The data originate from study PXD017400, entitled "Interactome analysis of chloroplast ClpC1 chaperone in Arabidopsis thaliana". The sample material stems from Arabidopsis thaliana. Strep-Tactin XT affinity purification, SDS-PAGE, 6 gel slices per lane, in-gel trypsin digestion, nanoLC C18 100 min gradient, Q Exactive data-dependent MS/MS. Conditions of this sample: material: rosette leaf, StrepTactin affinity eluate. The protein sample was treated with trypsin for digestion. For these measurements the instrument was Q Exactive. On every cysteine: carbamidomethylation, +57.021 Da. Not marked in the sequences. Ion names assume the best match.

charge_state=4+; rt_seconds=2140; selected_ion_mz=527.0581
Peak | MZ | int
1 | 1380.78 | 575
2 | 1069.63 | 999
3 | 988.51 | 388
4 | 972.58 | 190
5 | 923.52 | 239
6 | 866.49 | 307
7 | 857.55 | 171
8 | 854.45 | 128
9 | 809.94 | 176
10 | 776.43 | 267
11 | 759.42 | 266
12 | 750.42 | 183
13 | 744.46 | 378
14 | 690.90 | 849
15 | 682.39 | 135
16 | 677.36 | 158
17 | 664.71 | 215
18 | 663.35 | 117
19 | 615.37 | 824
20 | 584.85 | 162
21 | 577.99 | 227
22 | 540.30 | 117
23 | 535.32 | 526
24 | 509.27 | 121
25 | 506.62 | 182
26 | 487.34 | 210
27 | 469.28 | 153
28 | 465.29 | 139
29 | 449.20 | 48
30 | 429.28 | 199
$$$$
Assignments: 744.46 is y6, 857.55 is y7, 429.28 is y7++, 972.58 is y8, 1069.63 is y9, 535.32 is y9++, 584.85 is y10++, 1380.78 is y12, 690.90 is y12++, 759.42 is y13++, 506.62 is y13+++, 866.49 is y15++, 577.99 is y15+++, 664.71 is y17+++, 487.34 is b4, 809.94 is b14++, 540.30 is b14+++, 923.52 is b16++, 682.39 is y12-NH3++, 750.42 is y13-H2O++
Best hit: LFLLTHPDVPDIEKVQLK
Probability correct: 99%
Modified residues: none | Formula: C99H161N23O27 | Precursor error: +4.8 ppm | Share of listed intensity explained: 73% | Backbone bonds with an ion: 12 of 17 | Protein match: 26S proteasome non-ATPase regulatory subunit 6 homolog (RPN7, Q93Y35) | Species: Arabidopsis thaliana | Observed mass: 2104.203 Da